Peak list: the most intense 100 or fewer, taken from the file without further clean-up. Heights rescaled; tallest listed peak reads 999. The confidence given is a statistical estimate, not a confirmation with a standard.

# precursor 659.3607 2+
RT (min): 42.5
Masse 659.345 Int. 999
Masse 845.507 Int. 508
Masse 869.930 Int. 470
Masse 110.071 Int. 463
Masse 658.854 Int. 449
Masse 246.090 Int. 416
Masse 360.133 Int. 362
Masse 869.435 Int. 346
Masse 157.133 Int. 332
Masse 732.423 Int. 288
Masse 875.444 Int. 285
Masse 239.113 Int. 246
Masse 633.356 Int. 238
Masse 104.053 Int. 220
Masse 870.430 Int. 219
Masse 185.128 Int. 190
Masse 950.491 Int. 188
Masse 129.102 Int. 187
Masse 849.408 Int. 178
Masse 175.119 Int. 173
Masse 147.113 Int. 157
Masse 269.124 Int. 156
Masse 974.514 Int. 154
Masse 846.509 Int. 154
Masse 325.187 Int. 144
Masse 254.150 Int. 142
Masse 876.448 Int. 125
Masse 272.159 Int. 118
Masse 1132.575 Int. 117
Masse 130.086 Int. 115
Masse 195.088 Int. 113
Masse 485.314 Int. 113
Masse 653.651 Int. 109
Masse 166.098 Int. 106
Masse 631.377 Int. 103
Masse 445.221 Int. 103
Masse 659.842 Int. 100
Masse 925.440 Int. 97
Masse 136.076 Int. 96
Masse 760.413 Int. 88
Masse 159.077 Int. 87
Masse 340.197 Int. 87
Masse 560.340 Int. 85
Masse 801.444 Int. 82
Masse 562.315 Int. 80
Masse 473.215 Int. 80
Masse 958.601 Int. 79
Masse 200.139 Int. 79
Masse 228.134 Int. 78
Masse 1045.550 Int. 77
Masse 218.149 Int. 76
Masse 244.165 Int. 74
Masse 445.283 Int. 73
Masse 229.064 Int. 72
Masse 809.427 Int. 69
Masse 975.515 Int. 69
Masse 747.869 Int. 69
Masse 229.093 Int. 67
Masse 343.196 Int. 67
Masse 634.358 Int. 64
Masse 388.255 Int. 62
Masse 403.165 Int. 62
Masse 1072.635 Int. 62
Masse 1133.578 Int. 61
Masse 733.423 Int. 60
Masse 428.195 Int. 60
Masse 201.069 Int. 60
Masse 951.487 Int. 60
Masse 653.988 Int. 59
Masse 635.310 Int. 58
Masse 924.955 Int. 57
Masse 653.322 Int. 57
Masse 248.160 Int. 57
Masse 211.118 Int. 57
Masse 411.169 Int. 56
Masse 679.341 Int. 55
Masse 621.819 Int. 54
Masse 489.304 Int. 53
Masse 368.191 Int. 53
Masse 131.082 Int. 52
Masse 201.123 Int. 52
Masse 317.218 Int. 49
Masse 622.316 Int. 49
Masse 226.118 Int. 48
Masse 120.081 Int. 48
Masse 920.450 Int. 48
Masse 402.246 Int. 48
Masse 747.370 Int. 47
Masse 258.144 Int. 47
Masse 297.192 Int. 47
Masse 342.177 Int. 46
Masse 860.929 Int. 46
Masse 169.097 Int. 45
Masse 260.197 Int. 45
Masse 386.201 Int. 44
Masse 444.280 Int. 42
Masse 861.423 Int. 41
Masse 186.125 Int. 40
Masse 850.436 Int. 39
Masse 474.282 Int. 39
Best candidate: MNNILVATNVTK
Probability correct: 99%
Modifications: none
Chemical formula: C56H100N16O18S
Theoretical neutral mass: 1316.7122 Da
Intensity explained: 26%
Bonds covered: 8 of 11
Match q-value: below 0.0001
Labelled peaks: 104.053 imm. M, 129.102 y1-H2O, 130.086 y1-NH3, 147.113 y1, 229.064 b2-NH3, 246.090 b2, 248.160 y2, 342.177 int(NNI), 360.133 b3, 386.201 int(VATN), 445.221 a4, 473.215 b4, 562.315 y5, 633.356 y6, 634.358 y6 isotope, 732.423 y7, 733.423 y7 isotope, 845.507 y8, 846.509 y8 isotope, 1072.635 y10
Probable co-eluting peptide: ALSAVDEAATAVAK/2 at m/z 658.86, with 185.128 b2, 218.149 y2, 272.159 b3, 317.218 y3, 343.196 b4, 388.255 y4, 489.304 y5, 560.340 y6, 631.377 y7, 875.444 y9, 974.514 y10, 1045.550 y11, 1132.575 y12

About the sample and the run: Sampled organism(s): Maribacter sp. MAR_2009_72. Protease for the digest: trypsin. Measured on Q Exactive HF (HCD).